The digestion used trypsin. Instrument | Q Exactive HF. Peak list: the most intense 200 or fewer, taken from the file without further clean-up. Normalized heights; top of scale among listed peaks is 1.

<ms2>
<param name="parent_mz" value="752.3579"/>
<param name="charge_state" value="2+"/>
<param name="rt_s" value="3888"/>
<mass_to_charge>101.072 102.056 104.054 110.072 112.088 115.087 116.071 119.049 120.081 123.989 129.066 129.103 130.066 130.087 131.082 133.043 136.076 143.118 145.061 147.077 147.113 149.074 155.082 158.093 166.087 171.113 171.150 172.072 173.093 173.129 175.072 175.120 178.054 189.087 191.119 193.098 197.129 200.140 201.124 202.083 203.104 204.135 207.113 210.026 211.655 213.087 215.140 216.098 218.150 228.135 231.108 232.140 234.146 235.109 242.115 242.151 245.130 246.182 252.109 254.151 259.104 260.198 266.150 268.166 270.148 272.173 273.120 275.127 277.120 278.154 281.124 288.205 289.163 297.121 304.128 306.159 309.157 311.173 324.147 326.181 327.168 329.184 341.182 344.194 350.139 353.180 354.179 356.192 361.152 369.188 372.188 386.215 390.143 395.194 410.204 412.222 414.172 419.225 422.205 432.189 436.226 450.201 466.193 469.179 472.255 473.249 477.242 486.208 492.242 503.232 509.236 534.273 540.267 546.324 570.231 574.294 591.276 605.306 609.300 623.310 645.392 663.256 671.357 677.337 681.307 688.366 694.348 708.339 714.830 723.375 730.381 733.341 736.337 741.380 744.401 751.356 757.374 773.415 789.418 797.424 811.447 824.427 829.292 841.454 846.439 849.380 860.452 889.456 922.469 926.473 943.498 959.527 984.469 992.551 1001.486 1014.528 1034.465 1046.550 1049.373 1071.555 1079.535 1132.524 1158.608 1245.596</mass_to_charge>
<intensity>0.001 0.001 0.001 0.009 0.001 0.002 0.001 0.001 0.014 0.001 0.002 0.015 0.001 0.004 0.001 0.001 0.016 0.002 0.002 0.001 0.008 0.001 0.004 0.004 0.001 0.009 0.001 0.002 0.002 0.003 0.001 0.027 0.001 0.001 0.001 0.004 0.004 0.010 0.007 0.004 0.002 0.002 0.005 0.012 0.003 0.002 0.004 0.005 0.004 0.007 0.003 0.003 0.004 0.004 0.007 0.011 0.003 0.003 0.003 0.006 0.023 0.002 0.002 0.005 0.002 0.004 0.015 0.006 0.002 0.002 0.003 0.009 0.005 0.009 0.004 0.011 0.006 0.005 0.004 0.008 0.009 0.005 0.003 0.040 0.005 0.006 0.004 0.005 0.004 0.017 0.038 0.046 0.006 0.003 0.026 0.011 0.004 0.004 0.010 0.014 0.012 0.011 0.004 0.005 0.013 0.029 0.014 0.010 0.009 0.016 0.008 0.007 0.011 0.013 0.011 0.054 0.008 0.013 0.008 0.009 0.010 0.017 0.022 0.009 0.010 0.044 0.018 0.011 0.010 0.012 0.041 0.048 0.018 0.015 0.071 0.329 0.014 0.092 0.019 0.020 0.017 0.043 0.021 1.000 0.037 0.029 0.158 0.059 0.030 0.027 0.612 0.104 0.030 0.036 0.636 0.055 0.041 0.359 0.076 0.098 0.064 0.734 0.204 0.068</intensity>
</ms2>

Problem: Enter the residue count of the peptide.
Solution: Residues: 15.

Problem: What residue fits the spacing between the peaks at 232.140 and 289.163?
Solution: The observed gap, 57.023, agrees with the residue mass of glycine (G), 57.021.

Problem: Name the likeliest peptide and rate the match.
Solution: GSNIMC(+57.02)PGLTSPGGR
Conf.: 0.99
Could also be: none found

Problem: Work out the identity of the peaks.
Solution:
- 175.12: y1
- 232.14: y2
- 289.16: y3
- 386.22: y4
- 473.25: y5
- 574.29: y6
- 344.19: y7²⁺
- 744.40: y8
- 841.45: y9
- 1001.49: y10
- 1132.52: y11
- 623.31: y12²⁺
- 145.06: b2
- 259.10: b3
- 372.19: b4
- 503.23: b5
- 663.26: b6
- 158.09: y1-NH3
- 369.19: y4-NH3
- 824.43: y9-NH3
- 412.22: y9-H2O²⁺
- 984.47: y10-NH3
- 492.24: y10-H2O²⁺
- 354.18: b4-H2O
- 486.21: b5-NH3
- 231.11: a3
- 143.12: GL-CO internal
- 155.08: PG internal
- 171.11: GL internal
- 189.09: TS internal
- 197.13: LT-H2O internal
- 200.14: NI-CO internal
- 202.08: SN internal
- 215.14: LT internal
- 228.14: NI internal
- 242.12: SPG internal
- 245.13: IM internal
- 268.17: PGL internal
- 104.05: immonium M
- 112.09: immonium R-NH3
- 133.04: immonium C(cam)

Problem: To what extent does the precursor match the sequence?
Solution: Since the calculated m/z is 752.3558, the error works out to +2.8 ppm.